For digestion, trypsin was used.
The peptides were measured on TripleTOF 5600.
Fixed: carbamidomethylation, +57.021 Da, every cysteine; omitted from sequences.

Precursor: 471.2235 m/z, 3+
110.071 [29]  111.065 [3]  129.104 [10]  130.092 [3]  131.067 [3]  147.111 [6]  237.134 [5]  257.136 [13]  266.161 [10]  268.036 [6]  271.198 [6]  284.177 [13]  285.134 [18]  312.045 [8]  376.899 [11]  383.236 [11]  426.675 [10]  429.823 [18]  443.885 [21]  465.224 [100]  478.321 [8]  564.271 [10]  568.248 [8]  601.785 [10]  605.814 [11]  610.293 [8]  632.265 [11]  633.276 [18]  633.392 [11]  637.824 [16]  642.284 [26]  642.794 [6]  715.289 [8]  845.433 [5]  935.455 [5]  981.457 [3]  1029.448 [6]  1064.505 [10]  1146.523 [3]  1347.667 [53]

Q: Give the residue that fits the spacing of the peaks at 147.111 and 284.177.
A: A difference of 137.066 is observed; it matches histidine (H), residue mass 137.059.

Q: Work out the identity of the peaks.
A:
465.224: precursor-H2O+++
110.071: immonium H
285.134: b2
633.276: b10++
257.136: a2
284.177: y2
383.236: y3
633.392: y5
564.271: y9++
129.104: y1-H2O
266.161: y2-H2O
1064.505: b9-CH4SO
568.248: b5-CH4SO
715.289: b6-CH4SO
147.111: y1
1029.448: b8
237.134: VH internal

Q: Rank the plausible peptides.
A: HFAM[Oxidation]EM[Oxidation]HIVHK
Conf.: 95%

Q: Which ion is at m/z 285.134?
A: It is b2 at m/z 285.134: the first 2 residues (HF), charge 1+.

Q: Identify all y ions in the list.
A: y1, y2, y3, y5 and y9.

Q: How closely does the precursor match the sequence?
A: Referenced to the computed m/z of 471.2252, the error is -3.5 ppm.